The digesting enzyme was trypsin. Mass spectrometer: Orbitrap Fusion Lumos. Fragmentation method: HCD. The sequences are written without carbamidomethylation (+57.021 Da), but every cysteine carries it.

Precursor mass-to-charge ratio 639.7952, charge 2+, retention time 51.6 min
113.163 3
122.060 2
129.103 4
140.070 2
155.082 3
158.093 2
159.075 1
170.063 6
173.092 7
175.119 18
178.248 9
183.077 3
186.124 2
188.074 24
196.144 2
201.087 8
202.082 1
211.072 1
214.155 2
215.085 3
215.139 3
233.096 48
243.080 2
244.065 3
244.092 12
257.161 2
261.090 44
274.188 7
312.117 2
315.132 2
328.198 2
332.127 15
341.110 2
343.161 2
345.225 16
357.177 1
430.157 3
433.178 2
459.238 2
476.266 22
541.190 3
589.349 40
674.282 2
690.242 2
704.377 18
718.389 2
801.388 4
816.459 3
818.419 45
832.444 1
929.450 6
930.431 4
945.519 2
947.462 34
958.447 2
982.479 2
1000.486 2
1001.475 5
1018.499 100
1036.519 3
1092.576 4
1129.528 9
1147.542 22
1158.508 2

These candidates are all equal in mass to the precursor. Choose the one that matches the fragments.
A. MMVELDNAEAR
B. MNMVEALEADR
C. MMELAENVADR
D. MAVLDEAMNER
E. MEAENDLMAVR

MEAENDLMAVR (E).

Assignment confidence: firm, 99%
Peak labels:
m/z 1018.50: y9
m/z 233.10: a2
m/z 818.42: y7
m/z 261.09: b2
m/z 589.35: y5
m/z 947.46: y8
m/z 1147.54: y10
m/z 476.27: y4
m/z 704.38: y6
m/z 175.12: y1
m/z 345.23: y3
m/z 332.13: b3
m/z 244.09: int. EN
m/z 1129.53: y10-H2O
m/z 201.09: int. EA
m/z 274.19: y2
m/z 173.09: int. EA-CO
m/z 929.45: y8-H2O
m/z 1001.48: y9-NH3
m/z 801.39: y7-NH3
m/z 930.43: y8-NH3
m/z 430.16: int. AEND
m/z 183.08: int. EA-H2O
m/z 459.24: y4-NH3
m/z 257.16: y2-NH3
m/z 343.16: int. NDL
m/z 328.20: y3-NH3
m/z 158.09: y1-NH3
m/z 1000.49: y9-H2O
m/z 243.08: b2-H2O
m/z 315.13: int. AEN
m/z 690.24: b6